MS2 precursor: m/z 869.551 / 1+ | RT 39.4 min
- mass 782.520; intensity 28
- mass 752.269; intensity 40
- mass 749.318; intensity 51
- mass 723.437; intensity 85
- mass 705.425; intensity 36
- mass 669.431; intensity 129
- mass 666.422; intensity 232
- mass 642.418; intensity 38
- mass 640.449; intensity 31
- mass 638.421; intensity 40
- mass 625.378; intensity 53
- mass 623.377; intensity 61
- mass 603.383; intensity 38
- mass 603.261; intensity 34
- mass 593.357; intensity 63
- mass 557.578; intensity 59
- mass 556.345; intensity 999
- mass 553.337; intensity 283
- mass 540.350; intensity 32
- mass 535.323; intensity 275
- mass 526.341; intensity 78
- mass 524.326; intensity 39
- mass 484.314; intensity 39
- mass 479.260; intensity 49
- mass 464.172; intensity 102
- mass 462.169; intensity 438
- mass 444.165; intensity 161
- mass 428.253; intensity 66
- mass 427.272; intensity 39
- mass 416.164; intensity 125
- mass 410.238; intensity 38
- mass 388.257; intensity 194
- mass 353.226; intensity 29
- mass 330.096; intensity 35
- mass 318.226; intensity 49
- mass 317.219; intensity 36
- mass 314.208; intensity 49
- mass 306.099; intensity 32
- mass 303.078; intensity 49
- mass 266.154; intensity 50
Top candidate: SILPAALGK [firm]
Modifications: none | Monoisotopic mass: 868.5382 Da | Intensity explained: 56% | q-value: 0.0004 | Protein: Prostamide/prostaglandin F synthase (PRXL2B, Q8TBF2) | Location: 112-120 | Protein's organism: Homo sapiens | Observed mass: 868.544 Da
Matched peaks:
- mass 782.520; intensity 28; ann y8+
- mass 752.269; intensity 40; ann n/a
- mass 749.318; intensity 51; ann n/a
- mass 723.437; intensity 85; ann b8+
- mass 705.425; intensity 36; ann b8-H2O+
- mass 669.431; intensity 129; ann y7+
- mass 666.422; intensity 232; ann b7+
- mass 642.418; intensity 38; ann n/a
- mass 640.449; intensity 31; ann n/a
- mass 638.421; intensity 40; ann a7+
- mass 625.378; intensity 53; ann n/a
- mass 623.377; intensity 61; ann n/a
- mass 603.383; intensity 38; ann n/a
- mass 603.261; intensity 34; ann n/a
- mass 593.357; intensity 63; ann n/a
- mass 557.578; intensity 59; ann n/a
- mass 556.345; intensity 999; ann y6+
- mass 553.337; intensity 283; ann b6+
- mass 540.350; intensity 32; ann n/a
- mass 535.323; intensity 275; ann b6-H2O+
- mass 526.341; intensity 78; ann n/a
- mass 524.326; intensity 39; ann n/a
- mass 484.314; intensity 39; ann n/a
- mass 479.260; intensity 49; ann n/a
- mass 464.172; intensity 102; ann n/a
- mass 462.169; intensity 438; ann n/a
- mass 444.165; intensity 161; ann n/a
- mass 428.253; intensity 66; ann n/a
- mass 427.272; intensity 39; ann n/a
- mass 416.164; intensity 125; ann n/a
- mass 410.238; intensity 38; ann internal PAALG
- mass 388.257; intensity 194; ann y4+
- mass 353.226; intensity 29; ann n/a
- mass 330.096; intensity 35; ann n/a
- mass 318.226; intensity 49; ann n/a
- mass 317.219; intensity 36; ann y3+
- mass 314.208; intensity 49; ann b3+
- mass 306.099; intensity 32; ann n/a
- mass 303.078; intensity 49; ann n/a
- mass 266.154; intensity 50; ann n/a

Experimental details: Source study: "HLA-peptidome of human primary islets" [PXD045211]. The sample was sourced from Homo sapiens. Was there a digestion step? No, the peptides were measured without protease treatment. Instrument | timsTOF SCP.